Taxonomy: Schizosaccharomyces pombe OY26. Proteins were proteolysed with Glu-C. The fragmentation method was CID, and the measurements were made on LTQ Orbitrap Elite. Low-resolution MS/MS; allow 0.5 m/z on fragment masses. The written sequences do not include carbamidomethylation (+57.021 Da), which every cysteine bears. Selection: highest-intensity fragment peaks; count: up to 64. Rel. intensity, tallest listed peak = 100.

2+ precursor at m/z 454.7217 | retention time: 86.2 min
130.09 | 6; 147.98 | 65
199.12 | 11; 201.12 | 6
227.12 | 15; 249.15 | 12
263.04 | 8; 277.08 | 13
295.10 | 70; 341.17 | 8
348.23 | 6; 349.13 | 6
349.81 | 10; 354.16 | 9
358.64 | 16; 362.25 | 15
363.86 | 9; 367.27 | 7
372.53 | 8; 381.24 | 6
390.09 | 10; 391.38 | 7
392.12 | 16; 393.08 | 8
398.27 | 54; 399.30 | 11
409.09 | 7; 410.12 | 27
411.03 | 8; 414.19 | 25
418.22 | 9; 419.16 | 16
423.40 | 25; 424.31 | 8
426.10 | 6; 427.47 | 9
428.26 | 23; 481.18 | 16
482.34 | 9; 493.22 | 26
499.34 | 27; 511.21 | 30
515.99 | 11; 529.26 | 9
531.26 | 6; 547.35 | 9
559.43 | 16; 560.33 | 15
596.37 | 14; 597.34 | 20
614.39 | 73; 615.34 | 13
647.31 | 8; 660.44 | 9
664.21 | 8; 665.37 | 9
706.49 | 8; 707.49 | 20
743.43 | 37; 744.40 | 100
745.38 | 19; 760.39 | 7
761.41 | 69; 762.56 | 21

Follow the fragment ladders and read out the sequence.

Neutral precursor mass: 907.429 Da, from m/z 454.7217 at charge 2+.

Take water plus a proton (19.018) as the start and read the y series from the C-terminus:
y1 147.98: +128.96 = E
y2 295.10: +147.12 = F
y3 410.12: +115.02 = D
y4 511.21: +101.09 = T
The whole peptide (MH+) lies 397.23 above the last y ion, matching an unread stretch

From the N-terminus, the b series, with one proton (1.007) as its origin:
b2 227.12: +226.11 = a gap that could be E + P, or L/I + L/I
b4 398.27: +171.15 = a gap that could be G + N
b5 499.34: +101.07 = T
b6 614.39: +115.05 = D
b7 761.41: +147.02 = F
Remainder from the last b ion to MH+ minus water: 129.02 = E

Result: {226.11}{171.15}TDFE, incomplete where a mass is shown.

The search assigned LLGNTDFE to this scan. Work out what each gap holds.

The gap of 226.11 is LL, calculated 226.168.
The gap of 171.15 is GN, calculated 171.064.
The peptide's calculated mass is 907.429 Da.

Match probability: 0.99
Assigned peaks: 130.09 -> y1-H2O+, 147.98 -> y1+, 199.12 -> a2+, 227.12 -> b2+, 277.08 -> y2-H2O+, 295.10 -> y2+, 381.24 -> b4-NH3+, 392.12 -> y3-H2O+, 398.27 -> b4+, 399.30 -> b4+ isotope, 410.12 -> y3+, 411.03 -> y3+ isotope, 493.22 -> y4-H2O+, 499.34 -> b5+, 511.21 -> y4+, 596.37 -> b6-H2O+, 597.34 -> b6-NH3+, 614.39 -> b6+, 615.34 -> b6+ isotope, 743.43 -> b7-H2O+, 744.40 -> b7-NH3+, 745.38 -> b7-NH3+ isotope, 761.41 -> b7+, 762.56 -> b7+ isotope